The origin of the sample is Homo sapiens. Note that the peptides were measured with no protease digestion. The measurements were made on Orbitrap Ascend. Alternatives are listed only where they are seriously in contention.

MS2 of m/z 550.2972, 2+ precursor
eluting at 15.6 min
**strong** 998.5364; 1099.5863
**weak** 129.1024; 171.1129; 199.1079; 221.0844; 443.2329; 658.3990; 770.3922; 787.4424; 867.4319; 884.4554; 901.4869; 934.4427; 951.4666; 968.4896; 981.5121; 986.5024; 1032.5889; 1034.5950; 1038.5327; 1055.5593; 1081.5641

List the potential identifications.
* TPNENRQKL | confident, 99%

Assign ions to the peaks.
658.3990 is y5 | 787.4424 is y6 +E | 901.4869 is y7 +N | 998.5364 is y8 +P | 199.1079 is b2 +TP | 968.4896 is b8 | 884.4554 is y7-NH3 | 981.5121 is y8-NH3 | 951.4666 is b8-NH3 | 171.1129 is a2 | 1099.5863 is precursor

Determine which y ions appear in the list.
y5, y6, y7 and y8.